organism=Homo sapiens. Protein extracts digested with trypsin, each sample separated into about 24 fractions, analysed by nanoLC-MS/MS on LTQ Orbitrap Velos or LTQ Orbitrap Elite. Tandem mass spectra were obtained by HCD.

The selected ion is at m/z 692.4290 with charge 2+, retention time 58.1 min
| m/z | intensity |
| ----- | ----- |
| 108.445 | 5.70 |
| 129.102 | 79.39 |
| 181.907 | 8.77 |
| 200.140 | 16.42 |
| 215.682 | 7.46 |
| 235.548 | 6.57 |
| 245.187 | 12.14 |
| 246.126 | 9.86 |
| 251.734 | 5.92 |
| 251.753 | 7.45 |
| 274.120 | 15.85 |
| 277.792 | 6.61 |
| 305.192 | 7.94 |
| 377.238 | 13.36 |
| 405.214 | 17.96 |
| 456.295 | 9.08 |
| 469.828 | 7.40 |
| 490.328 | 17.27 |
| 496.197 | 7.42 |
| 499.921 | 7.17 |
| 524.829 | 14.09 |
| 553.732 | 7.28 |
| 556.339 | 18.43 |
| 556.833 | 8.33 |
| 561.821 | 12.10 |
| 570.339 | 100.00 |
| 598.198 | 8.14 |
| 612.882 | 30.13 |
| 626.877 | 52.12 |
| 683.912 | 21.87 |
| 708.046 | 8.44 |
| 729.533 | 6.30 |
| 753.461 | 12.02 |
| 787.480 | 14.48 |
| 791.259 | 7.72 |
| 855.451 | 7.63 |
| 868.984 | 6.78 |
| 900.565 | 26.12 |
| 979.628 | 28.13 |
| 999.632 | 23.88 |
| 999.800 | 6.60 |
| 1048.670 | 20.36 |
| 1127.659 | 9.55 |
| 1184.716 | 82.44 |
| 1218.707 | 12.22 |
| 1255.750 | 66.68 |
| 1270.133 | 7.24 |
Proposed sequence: KAGQVIRIIC(+57.02)IL
Reliability: firm
Modified residues: carbamidomethylation on C10; Formula: C62H114N18O15S; Error: +0.2 ppm; Share of listed intensity explained: 61%; Bond coverage: 9 of 11; Taxon: Homo sapiens; Residues whose order the peaks leave open: G3-Q4
Ions assigned: 570.339 -> b10^2 | 1184.716 -> y10 | 1255.750 -> y11 | 626.877 -> b11^2 | 979.628 -> b9 | 900.565 -> y7 | 999.632 -> y8 | 683.912 -> parent-NH3^2 | 405.214 -> y3 | 490.328 -> b9^2 | 200.140 -> b2 | 274.120 -> int IC(+57.02) | 787.480 -> y6 | 377.238 -> b7^2 | 245.187 -> y2 | 561.821 -> b10-NH3^2 | 753.461 -> b7 | 246.126 -> int IC(+57.02)-CO